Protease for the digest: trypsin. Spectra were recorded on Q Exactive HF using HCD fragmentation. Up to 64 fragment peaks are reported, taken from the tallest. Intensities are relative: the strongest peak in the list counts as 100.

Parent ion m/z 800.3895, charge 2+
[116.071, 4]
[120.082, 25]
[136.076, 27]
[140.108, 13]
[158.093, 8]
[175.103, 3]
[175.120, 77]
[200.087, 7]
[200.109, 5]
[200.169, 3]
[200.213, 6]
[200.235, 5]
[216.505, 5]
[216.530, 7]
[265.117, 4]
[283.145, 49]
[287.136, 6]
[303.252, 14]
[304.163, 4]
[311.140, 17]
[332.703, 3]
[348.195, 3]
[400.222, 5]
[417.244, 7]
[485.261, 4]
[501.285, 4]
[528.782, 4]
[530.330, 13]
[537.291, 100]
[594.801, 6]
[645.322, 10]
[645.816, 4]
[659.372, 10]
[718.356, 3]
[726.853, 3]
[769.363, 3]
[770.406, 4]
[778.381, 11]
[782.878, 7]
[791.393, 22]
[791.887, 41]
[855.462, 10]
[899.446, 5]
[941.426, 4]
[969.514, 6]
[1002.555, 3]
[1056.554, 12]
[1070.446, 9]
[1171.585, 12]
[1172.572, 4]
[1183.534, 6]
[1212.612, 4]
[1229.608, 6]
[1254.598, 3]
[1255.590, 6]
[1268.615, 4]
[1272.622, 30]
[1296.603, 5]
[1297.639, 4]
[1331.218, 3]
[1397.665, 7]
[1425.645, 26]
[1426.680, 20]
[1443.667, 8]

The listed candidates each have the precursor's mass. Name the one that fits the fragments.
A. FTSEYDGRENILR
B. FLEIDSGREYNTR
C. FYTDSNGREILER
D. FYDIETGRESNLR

The peptide is FYTDSNGREILER (C).

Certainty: 99%
Fragment ions: 537.291: y_9^2, 175.120: y_1, 283.145: a_2, 791.887: precursor-NH3^2, 1272.622: y_11-NH3, 136.076: Y immonium, 1425.645: b_12, 120.082: F immonium, 791.393: precursor-H2O^2, 311.140: b_2, 530.330: y_4, 1056.554: y_9-NH3, 1171.585: y_10-NH3, 659.372: y_5, 645.322: y_11^2, 855.462: y_7-NH3, 1070.446: b_9, 158.093: y_1-NH3, 417.244: y_3, 1397.665: a_12, 969.514: y_8-NH3, 1183.534: b_10, 287.136: y_2-NH3, 594.801: y_10^2, 1296.603: b_11, 400.222: y_3-NH3, 485.261: y_8-NH3^2, 265.117: internal YT, 304.163: y_2, 528.782: y_9-NH3^2, 941.426: b_8, 726.853: y_12^2, 718.356: y_12-NH3^2